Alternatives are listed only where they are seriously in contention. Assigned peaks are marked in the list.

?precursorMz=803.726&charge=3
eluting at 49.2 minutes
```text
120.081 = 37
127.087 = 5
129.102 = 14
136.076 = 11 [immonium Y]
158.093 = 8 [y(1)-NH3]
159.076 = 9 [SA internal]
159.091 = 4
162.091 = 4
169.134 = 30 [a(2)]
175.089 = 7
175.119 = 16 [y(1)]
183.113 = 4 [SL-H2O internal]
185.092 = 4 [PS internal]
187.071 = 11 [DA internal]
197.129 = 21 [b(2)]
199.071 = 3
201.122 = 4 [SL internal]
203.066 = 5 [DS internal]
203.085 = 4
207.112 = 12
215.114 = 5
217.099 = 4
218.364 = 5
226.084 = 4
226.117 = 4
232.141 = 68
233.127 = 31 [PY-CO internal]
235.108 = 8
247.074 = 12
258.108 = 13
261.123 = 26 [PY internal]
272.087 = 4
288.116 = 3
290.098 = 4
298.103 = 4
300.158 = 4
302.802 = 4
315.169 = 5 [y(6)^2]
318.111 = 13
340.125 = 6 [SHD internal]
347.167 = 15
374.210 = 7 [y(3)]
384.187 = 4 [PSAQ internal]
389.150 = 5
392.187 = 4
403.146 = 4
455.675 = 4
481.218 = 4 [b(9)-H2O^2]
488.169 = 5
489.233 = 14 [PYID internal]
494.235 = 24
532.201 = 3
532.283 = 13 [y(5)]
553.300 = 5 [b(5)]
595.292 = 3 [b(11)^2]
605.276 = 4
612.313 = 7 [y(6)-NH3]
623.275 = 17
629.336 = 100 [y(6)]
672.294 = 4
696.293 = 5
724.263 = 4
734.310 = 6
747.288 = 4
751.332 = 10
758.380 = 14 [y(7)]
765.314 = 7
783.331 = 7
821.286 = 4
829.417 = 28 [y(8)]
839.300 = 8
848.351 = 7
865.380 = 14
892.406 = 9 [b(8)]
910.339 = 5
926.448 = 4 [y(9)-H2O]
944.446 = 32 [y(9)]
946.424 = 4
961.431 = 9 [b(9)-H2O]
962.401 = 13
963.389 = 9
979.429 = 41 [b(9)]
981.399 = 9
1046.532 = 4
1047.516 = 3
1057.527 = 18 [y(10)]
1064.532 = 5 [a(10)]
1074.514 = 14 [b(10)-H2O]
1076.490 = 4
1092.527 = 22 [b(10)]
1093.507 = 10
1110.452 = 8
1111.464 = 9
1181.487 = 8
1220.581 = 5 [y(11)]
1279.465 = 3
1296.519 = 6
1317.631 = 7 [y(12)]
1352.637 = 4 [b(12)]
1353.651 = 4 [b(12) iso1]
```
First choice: PVINESHDSLPYIDAEPSAQAR
Confidence: very strong
Mods: none
Formula: C104H161N29O37
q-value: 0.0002
Probable co-eluting peptide: FSSDSEADAAMDAMNNQEFDGR, 3+, precursor 803.32. Ions: 232.14: y(2), 235.11: b(2), 347.17: y(3), 494.24: y(4), 623.28: y(5), 751.33: y(6), 839.30: b(8), 865.38: y(7), 910.34: b(9), 1296.52: y(11)

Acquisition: Sample conditions: material: conidial surface peptides (trypsin shaving); medium: potato dextrose agar. The peptides result from digestion with trypsin. Instrument: Q Exactive HF.